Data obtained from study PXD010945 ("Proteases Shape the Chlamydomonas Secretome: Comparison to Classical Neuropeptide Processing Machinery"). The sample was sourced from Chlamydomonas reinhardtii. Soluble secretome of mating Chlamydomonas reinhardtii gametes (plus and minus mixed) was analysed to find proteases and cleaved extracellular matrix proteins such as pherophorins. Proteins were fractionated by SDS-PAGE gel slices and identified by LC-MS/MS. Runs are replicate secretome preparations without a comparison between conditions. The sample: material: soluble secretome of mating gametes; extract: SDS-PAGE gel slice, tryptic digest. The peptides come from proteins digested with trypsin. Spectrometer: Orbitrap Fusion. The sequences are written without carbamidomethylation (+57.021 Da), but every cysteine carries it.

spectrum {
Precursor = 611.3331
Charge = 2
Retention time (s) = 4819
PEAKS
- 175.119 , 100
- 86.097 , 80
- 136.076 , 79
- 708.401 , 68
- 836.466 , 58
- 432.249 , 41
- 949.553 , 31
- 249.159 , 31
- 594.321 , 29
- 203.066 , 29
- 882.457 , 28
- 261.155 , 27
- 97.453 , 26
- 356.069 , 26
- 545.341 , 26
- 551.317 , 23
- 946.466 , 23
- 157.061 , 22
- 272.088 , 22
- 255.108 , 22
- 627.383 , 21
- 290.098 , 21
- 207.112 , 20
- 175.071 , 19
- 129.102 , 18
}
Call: NGTLQYIGLSR
Confidence in the match: 0.99
Molecular formula: C53H88N16O17
Monoisotopic mass: 1220.6513 Da
Bonds covered: 6 of 10
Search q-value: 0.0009
Species: Chlamydomonas reinhardtii
Observed mass: 1220.652 Da
Order not fixed by the main ion series: N1-T3, G8-S10
Peak labels:
  86.097 immonium L/I
  136.076 immonium Y
  175.119 y1
  255.108 b3-H2O
  432.249 y4
  545.341 y5
  708.401 y6
  836.466 y7
  949.553 y8